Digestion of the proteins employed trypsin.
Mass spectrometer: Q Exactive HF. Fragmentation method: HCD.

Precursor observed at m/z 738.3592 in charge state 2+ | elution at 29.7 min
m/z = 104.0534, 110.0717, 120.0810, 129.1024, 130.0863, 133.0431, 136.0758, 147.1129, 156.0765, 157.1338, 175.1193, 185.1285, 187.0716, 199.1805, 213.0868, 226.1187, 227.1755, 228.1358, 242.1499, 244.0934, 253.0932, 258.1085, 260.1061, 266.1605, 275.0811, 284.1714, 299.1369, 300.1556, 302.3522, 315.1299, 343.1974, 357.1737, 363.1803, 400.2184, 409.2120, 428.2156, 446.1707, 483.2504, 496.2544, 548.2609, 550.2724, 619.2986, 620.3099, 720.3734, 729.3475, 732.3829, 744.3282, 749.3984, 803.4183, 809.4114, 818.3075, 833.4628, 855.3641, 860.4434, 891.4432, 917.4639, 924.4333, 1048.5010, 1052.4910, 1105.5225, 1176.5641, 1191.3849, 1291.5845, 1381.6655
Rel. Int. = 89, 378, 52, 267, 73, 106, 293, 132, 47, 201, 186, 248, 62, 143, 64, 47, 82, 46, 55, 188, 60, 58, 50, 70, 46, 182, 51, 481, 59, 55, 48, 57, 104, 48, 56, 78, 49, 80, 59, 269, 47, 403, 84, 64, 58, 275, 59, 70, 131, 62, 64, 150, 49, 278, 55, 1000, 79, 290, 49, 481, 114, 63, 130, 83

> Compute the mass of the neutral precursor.
Subtract 1.00728 from the m/z and multiply the result by 2: 1474.704 Da.

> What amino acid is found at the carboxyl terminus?
Arginine, written R.

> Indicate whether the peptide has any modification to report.
No, none.

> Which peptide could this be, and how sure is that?
LADAGMGGAIAGQGMR (0.99)

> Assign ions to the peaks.
104.05 Imm-M, 157.13 a2, 175.12 y1, 185.13 b2, 187.07 AD internal, 242.15 GAI internal, 244.09 DAG internal, 258.11 ADA internal, 260.11 AGM internal, 300.16 b3, 315.13 ADAG internal, 363.18 y3, 400.22 a5, 428.22 b5, 548.26 y5, 619.30 y6, 729.35 parent-H2O 2+, 732.38 y7, 744.33 b9, 803.42 y8, 860.44 y9, 917.46 y10, 1048.50 y11, 1105.52 y12, 1176.56 y13, 1291.58 y14